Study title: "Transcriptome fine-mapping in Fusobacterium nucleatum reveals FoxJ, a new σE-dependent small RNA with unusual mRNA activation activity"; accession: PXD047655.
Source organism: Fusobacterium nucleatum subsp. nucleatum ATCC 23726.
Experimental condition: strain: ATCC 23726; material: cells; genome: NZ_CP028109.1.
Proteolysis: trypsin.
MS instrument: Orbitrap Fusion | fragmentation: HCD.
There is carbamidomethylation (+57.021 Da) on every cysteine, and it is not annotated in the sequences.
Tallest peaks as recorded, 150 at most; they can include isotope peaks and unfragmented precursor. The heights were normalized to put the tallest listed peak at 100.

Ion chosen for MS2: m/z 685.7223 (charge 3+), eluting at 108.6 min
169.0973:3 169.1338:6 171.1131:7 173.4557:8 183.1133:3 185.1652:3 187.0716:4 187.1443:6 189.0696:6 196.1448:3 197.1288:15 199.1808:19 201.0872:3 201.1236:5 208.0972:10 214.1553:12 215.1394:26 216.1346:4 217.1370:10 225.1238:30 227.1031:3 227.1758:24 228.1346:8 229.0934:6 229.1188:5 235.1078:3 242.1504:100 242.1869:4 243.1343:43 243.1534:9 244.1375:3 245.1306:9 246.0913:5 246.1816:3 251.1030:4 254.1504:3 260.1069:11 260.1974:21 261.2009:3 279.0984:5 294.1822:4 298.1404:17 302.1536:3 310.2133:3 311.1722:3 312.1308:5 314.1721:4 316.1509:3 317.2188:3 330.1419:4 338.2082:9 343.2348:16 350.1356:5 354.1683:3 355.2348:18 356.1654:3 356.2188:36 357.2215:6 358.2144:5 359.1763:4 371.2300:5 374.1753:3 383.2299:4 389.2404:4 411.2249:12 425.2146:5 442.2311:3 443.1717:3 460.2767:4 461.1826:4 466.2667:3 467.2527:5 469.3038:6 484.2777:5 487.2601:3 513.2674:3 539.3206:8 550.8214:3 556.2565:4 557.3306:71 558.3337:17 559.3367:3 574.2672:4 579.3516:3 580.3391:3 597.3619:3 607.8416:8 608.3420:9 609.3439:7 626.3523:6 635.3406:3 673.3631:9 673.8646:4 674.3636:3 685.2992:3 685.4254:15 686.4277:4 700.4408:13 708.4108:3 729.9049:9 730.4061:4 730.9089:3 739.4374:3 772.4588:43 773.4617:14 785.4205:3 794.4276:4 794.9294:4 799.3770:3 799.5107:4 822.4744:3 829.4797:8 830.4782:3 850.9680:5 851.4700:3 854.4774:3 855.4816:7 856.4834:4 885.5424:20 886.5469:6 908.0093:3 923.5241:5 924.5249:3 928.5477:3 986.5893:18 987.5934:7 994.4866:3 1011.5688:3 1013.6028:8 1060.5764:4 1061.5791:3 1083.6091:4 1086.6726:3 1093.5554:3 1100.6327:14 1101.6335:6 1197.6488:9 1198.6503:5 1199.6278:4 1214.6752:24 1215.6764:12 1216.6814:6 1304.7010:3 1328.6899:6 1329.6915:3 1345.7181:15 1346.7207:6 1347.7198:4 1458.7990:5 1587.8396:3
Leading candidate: IQILELMNNTISKPAELK - near certain, 99%
Modified residues: none; Chemical formula: C91H159N23O28S; Matched intensity: 75%; Backbone bonds with an ion: 14 of 17; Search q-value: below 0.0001; From protein: Polyribonucleotide nucleotidyltransferase (pnp, Q8RIA1); Location: 544-561; Species: Fusobacterium nucleatum; Order taken from the database: I1-Q2, S12-K13, L17-K18
Fragment matches: 169.0973 -> int(PA); 183.1133 -> int(IS-H2O); 187.1443 -> int(TI-CO); 197.1288 -> int(TI-H2O); 199.1808 -> int(IL-CO); 201.0872 -> int(AE); 201.1236 -> int(IS); 214.1553 -> a2; 215.1394 -> int(TI); 216.1346 -> int(SK); 217.1370 -> int(LM-CO); 225.1238 -> b2-NH3; 227.1758 -> int(IL); 229.0934 -> int(NN); 242.1504 -> b2; 242.1869 -> y2-H2O; 243.1343 -> int(LE); 243.1534 -> b2 13C; 244.1375 -> int(LE) 13C; 245.1306 -> int(LM); 246.0913 -> int(MN); 260.1974 -> y2; 261.2009 -> y2 13C; 298.1404 -> int(PAE); 312.1308 -> int(NNT-H2O); 314.1721 -> int(AEL); 330.1419 -> int(NNT); 338.2082 -> b3-NH3; 355.2348 -> b3; 356.1654 -> int(ELM-H2O); 356.2188 -> int(ILE); 357.2215 -> int(ILE) 13C; 359.1763 -> int(LMN); 371.2300 -> y3-H2O; 374.1753 -> int(ELM); 389.2404 -> y3; 411.2249 -> int(PAEL); 460.2767 -> y4; 461.1826 -> int(MNNT); 469.3038 -> int(ILEL); 484.2777 -> int(QILE); 487.2601 -> int(LELM); 539.3206 -> y5-H2O; 550.8214 -> y10++; 557.3306 -> y5; 558.3337 -> y5 13C; 559.3367 -> y5 13C2; 579.3516 -> b5-H2O; 580.3391 -> b5-NH3; 597.3619 -> b5; 607.8416 -> y11++; 608.3420 -> y11++ 13C; 673.3631 -> y12++; 673.8646 -> y12++ 13C; 674.3636 -> y12++ 13C2; 729.9049 -> y13++; 730.4061 -> y13++ 13C; 730.9089 -> y13++ 13C2; 772.4588 -> y7; 773.4617 -> y7 13C; 785.4205 -> y14-H2O++; 794.4276 -> y14++; 794.9294 -> y14++ 13C; 850.9680 -> y15++; 851.4700 -> y15++ 13C; 885.5424 -> y8; 886.5469 -> y8 13C; 986.5893 -> y9; 987.5934 -> y9 13C; 1083.6091 -> y10-NH3; 1100.6327 -> y10; 1101.6335 -> y10 13C; 1197.6488 -> y11-NH3; 1198.6503 -> y11-NH3 13C; 1214.6752 -> y11; 1215.6764 -> y11 13C; 1216.6814 -> y11 13C2; 1328.6899 -> y12-NH3; 1329.6915 -> y12-NH3 13C; 1345.7181 -> y12; 1346.7207 -> y12 13C; 1347.7198 -> y12 13C2; 1458.7990 -> y13; 1587.8396 -> y14